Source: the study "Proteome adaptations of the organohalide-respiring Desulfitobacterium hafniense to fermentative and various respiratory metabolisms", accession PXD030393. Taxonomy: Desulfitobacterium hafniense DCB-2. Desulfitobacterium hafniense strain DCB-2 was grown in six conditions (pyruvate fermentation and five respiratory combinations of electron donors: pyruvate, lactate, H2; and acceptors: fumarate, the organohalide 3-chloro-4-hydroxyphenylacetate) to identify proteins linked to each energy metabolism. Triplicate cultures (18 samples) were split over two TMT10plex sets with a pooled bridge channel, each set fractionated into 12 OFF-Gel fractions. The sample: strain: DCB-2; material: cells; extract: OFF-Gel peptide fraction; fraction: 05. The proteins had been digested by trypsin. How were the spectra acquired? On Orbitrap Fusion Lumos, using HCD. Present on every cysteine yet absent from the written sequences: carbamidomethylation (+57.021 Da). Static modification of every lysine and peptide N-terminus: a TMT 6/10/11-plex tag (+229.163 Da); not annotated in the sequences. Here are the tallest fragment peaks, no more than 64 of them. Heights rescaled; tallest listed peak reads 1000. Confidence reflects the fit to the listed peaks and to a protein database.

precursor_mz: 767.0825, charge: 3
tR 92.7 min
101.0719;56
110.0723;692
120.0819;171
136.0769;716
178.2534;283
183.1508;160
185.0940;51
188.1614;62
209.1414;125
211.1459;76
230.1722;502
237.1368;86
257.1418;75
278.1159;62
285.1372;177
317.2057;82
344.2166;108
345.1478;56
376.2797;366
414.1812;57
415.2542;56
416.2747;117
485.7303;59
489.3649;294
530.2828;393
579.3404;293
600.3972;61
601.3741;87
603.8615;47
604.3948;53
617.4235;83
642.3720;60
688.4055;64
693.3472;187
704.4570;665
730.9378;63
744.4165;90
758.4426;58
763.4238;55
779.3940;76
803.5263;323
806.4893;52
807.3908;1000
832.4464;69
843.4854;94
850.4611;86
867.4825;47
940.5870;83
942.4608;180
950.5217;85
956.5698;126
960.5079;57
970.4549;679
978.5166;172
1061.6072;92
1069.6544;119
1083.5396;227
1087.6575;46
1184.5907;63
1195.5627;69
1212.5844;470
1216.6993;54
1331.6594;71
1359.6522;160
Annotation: y_1 (376.2797) | y_2 (489.3649) | y_3 (617.4235) | y_4 (704.4570) | y_5 (803.5263) | y_6 (940.5870) | y_7 (1087.6575) | y_8 (1216.6993) | y_14^2+ (978.5166) | b_1 (344.2166) | b_2 (415.2542) | b_3 (530.2828) | b_4 (693.3472) | b_5 (807.3908) | b_6 (970.4549) | b_7 (1083.5396) | b_8 (1212.5844) | b_9 (1359.6522) | y_3-NH3 (600.3972) | y_7-H2O (1069.6544) | b_8-NH3 (1195.5627) | a_5 (779.3940) | a_6 (942.4608) | a_8 (1184.5907) | a_9 (1331.6594) | HV-CO internal (209.1414) | HV internal (237.1368) | FH-CO internal (257.1418) | YN internal (278.1159) | FH internal (285.1372) | EFH internal (414.1812) | imm(Q) (101.0719) | imm(H) (110.0723) | imm(F) (120.0819) | imm(Y) (136.0769) | cleaved tag (230.1722)
Interpretation: NADYNYLEFHVSQIK, probability 0.99
Precursor mass error: +9.0 ppm; Share of listed intensity explained: 78%; Precursor neutral mass: 2298.226 Da; Cleavage: one end was not made by the enzyme; Order not shown by the fragments: none